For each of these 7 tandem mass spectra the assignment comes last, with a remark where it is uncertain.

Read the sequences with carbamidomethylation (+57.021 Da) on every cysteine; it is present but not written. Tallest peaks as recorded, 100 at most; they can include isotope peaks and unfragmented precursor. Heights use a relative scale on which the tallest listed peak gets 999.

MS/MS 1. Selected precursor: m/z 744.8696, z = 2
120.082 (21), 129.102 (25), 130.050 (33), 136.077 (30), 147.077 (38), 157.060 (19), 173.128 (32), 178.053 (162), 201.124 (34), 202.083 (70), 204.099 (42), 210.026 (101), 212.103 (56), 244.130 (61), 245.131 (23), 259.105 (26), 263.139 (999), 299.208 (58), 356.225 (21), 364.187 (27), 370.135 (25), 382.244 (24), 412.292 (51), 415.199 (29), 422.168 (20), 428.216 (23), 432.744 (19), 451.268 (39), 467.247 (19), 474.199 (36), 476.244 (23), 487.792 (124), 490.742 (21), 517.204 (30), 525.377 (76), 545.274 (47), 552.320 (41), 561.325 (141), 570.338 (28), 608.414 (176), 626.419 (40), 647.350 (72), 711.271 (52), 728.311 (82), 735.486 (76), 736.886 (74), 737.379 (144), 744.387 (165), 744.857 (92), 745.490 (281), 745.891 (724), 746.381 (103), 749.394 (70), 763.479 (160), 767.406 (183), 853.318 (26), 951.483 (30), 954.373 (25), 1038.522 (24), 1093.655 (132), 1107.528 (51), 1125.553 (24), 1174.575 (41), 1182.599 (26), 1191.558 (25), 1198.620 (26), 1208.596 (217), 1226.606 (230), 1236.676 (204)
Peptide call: TVLHTGSAPSSSTPF - firm
Molecular formula: C65H101N17O23
Specificity: one end was not made by the enzyme
Peak labels: 263.139: y2 | 364.187: y3 | 201.124: b2 | 451.268: b4 | 552.320: b5 | 767.406: b8 | 951.483: b10 | 476.244: b10 2+ | 1038.522: b11 | 1125.553: b12 | 1226.606: b13 | 245.131: y2-H2O | 749.394: b8-H2O | 467.247: b10-H2O 2+ | 1208.596: b13-H2O | 173.128: a2 | 120.082: imm F

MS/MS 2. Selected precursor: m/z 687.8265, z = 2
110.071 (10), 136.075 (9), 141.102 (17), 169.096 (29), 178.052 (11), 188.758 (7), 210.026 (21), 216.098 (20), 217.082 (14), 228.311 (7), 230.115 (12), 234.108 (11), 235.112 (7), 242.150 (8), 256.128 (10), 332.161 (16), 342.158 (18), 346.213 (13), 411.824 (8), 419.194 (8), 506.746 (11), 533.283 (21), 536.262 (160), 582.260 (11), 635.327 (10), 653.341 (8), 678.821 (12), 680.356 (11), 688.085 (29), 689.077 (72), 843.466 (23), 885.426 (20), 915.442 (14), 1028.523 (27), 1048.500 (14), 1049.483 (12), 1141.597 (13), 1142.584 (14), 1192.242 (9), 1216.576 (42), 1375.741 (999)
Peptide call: GTPAYSYVPPHW - good
Molecular formula: C67H87N15O17
Specificity: one end was not made by the enzyme
Peak labels: 342.158: y2 | 536.262: y4 | 635.327: y5 | 885.426: y7 | 1048.500: y8 | 1216.576: y10 | 256.128: b3 | 678.821: precursor-H2O 2+ | 110.071: imm H | 136.075: imm Y

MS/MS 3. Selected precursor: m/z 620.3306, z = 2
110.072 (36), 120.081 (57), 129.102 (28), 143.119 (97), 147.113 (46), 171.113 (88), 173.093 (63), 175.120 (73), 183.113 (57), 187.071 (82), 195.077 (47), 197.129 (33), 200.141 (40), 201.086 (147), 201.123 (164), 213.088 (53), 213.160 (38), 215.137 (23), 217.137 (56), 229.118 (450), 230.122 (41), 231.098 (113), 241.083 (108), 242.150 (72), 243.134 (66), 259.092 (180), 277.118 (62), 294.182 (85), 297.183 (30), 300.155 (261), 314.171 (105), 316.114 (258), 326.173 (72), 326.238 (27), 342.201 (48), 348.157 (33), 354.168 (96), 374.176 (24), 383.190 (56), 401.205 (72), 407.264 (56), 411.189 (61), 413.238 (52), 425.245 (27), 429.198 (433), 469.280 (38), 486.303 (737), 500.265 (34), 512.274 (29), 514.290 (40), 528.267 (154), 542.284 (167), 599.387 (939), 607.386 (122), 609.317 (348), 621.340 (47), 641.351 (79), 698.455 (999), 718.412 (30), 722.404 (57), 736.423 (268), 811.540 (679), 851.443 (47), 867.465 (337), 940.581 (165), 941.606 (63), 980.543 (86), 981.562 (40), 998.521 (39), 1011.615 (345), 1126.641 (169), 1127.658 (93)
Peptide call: GLAFEIPPHMK - fair
Peak labels: 147.113: y1 | 512.274: y4 | 609.317: y5 | 722.404: y6 | 851.443: y7 | 998.521: y8 | 171.113: b2 | 242.150: b3 | 129.102: y1-H2O | 143.119: a2 | 110.072: imm H | 120.081: imm F

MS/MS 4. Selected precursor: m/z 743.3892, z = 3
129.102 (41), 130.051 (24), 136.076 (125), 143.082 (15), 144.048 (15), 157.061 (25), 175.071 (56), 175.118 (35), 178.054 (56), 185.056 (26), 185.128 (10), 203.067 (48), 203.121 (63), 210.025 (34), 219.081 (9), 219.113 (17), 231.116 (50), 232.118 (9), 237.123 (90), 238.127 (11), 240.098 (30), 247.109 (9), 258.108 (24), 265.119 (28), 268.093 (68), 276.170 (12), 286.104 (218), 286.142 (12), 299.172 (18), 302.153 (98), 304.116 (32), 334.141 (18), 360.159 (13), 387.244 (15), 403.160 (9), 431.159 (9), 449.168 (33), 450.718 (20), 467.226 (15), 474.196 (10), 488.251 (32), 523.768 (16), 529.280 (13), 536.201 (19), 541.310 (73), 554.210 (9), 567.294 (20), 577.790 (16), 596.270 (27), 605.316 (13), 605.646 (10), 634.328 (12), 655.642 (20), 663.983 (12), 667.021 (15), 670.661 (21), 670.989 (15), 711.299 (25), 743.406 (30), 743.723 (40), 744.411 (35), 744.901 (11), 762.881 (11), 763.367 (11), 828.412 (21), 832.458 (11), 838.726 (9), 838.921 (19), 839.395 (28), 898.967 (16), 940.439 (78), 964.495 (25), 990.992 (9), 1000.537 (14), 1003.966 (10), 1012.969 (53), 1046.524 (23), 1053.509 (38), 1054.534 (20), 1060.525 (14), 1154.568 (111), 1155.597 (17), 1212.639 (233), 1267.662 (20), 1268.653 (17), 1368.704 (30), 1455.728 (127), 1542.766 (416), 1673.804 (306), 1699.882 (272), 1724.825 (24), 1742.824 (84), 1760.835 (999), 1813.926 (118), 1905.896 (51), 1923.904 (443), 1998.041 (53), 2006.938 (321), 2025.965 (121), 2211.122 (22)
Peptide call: MVALNPDFKPPADYKPPATR - good
Molecular formula: C102H158N26O28S
Specificity: one end was not made by the enzyme
Peak labels: 175.118: y1 | 276.170: y2 | 541.310: y5 | 1212.639: y11 | 1699.882: y15 | 1813.926: y16 | 1998.041: y18 | 231.116: b2 | 302.153: b3 | 529.280: b5 | 203.121: a2 | 299.172: internal ALN | 474.196: internal NPDF | 488.251: internal PDFK | 136.076: imm Y | 232.118: b2 isotope

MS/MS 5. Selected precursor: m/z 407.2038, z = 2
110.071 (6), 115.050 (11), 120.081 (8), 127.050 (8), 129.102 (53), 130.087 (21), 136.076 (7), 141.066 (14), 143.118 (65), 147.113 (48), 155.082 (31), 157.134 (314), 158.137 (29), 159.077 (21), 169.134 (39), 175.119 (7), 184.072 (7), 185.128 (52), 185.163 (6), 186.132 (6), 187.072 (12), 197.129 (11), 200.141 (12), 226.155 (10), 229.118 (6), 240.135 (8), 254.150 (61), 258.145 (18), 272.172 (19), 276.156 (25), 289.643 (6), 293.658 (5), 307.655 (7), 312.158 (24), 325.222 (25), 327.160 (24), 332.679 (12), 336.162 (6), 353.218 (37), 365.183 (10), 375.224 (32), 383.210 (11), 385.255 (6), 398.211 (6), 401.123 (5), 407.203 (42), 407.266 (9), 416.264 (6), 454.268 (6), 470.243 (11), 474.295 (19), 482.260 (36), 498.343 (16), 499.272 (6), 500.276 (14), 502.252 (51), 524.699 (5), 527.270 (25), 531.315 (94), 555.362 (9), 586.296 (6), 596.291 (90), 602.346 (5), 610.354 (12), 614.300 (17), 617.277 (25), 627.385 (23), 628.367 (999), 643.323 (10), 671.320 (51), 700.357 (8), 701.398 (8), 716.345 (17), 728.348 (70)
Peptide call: PVDPEEK - good
Molecular formula: C35H56N8O14
Specificity: one end was not made by the enzyme
Peak labels: 147.113: y1 | 276.156: y2 | 502.252: y4 | 617.277: y5 | 716.345: y6 | 197.129: b2 | 312.158: b3 | 129.102: y1-H2O | 130.087: y1-NH3 | 258.145: y2-H2O | 169.134: a2 | 407.203: precursor 2+

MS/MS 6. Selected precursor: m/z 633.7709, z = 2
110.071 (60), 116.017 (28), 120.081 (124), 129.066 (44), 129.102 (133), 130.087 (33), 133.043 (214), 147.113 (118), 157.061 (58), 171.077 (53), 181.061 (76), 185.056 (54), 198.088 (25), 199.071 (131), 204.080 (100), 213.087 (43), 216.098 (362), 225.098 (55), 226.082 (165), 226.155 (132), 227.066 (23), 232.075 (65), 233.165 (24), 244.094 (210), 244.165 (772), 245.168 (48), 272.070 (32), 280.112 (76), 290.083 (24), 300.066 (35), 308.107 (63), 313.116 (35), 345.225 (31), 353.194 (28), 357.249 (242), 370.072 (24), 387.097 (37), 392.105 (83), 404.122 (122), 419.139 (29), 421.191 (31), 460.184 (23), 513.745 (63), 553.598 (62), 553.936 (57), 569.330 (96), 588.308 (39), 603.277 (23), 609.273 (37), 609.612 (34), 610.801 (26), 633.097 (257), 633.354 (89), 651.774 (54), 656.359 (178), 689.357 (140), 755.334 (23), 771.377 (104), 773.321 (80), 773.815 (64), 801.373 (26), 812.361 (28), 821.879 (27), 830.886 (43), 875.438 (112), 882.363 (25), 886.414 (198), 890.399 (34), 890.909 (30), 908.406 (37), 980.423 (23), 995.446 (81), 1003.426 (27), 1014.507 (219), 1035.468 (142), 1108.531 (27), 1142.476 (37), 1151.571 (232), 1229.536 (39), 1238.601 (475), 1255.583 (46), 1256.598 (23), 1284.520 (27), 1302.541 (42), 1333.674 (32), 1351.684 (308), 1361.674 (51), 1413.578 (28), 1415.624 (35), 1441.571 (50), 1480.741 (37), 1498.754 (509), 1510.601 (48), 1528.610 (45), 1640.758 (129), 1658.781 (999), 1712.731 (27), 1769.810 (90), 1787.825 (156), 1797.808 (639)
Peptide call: CACWTQDGLR - tentative
Peak labels: 345.225: y3 | 588.308: y5 | 689.357: y6 | 875.438: y7 | 1035.468: y8 | 232.075: b2 | 392.105: b3 | 133.043: a1 | 204.080: a2

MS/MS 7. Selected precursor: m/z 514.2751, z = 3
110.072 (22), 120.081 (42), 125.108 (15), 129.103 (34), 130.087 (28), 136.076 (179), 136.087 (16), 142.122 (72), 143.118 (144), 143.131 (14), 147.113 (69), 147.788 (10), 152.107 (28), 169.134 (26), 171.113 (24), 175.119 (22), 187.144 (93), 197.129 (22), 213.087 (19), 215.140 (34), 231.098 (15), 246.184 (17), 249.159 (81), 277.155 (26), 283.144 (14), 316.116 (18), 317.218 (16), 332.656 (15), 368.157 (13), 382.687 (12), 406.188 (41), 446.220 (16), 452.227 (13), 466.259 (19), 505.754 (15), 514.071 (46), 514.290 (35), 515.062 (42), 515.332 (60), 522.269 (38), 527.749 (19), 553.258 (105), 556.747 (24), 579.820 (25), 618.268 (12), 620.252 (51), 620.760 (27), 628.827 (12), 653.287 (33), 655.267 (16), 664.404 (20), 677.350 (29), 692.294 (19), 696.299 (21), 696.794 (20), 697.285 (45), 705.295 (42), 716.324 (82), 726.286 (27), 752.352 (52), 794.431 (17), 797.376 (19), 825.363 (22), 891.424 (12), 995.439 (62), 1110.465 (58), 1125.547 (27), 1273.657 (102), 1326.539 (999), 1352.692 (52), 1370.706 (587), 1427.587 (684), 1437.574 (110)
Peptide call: GLPDLNHSQVYAVK - firm
Molecular formula: C69H109N19O21
Specificity: one end was not made by the enzyme
Peak labels: 147.113: y1 | 246.184: y2 | 317.218: y3 | 794.431: y7 | 466.259: y8 2+ | 579.820: y10 2+ | 1273.657: y11 | 1370.706: y12 | 171.113: b2 | 129.103: y1-H2O | 130.087: y1-NH3 | 628.827: y11-NH3 2+ | 1352.692: y12-H2O | 677.350: y12-NH3 2+ | 522.269: b10-H2O 2+ | 143.118: a2 | 452.227: internal LNHS | 110.072: imm H | 136.076: imm Y

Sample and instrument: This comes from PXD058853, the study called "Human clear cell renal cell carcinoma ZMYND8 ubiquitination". Sample origin: Homo sapiens. Proteins were cut into peptides with trypsin. Source instrument: LTQ Orbitrap Elite. Charge deconvolution was applied to those fragments whose charge was readable.